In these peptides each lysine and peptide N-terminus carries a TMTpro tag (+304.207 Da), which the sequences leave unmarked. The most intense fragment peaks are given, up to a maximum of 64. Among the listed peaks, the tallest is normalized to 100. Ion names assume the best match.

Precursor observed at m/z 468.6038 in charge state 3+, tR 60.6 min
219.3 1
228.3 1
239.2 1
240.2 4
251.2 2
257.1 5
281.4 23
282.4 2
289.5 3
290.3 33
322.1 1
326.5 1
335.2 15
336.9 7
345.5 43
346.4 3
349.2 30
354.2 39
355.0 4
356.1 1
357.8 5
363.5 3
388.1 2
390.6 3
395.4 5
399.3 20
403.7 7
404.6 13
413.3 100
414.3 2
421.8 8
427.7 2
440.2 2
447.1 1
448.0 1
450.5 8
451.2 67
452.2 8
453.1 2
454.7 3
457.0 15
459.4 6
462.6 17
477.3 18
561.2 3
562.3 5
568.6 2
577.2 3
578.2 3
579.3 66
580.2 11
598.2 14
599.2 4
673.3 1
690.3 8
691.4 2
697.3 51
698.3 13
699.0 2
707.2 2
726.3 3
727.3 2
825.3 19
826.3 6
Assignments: 451.2 y_1 +K; 598.2 y_2 +F; 697.3 y_3 +V; 349.2 y_3++; 825.3 y_4 +Q; 413.3 y_4++; 579.3 b_3 +GCN; 707.2 b_4 +Q; 354.2 b_4++; 403.7 b_5++ +V; 477.3 b_6++ +F; 561.2 b_3-H2O; 404.6 y_4-NH3++ or y_4-H2O++; 462.6 precursor-H2O+++; 452.2 y_1 iso1; 599.2 y_2 iso1; 698.3 y_3 iso1; 826.3 y_4 iso1
Proposed peptide: GCNQVFK
Probability: 90%
Formula: C50[13C]14H104N12[15N]4O16S
Precursor mass error: +0.5 ppm
Share of listed intensity explained: 63%
Bond coverage: 4 of 6
From protein: Zinc finger homeobox protein 3 (ZFHX3, Q15911)
Protein positions: 1366-1372
Species: Homo sapiens
Precursor neutral mass: 1402.790 Da

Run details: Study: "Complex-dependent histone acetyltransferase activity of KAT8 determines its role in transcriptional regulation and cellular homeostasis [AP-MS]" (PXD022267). organism=Homo sapiens. The study examines how the acetyltransferase KAT8 acts within the NSL and MSL complexes in human cells. For this interactome part, FLAG-tagged NSL complex members (KANSL2, KANSL3, KAT8) were immunoprecipitated from THP-1 cells and compared with parental THP-1 cells, four replicates each, multiplexed with TMTpro. Conditions of this sample: strain: THP-1; material: cells, anti-FLAG immunoprecipitate; treatment: anti-FLAG pull-down; mixed bait: parental, FLAG-KANSL2, FLAG-KANSL3, FLAG-KAT8. The peptides result from digestion with trypsin. Fragment spectra were generated by CID and measured on Orbitrap Fusion Lumos. Expect fragment mass errors of up to 0.5 m/z.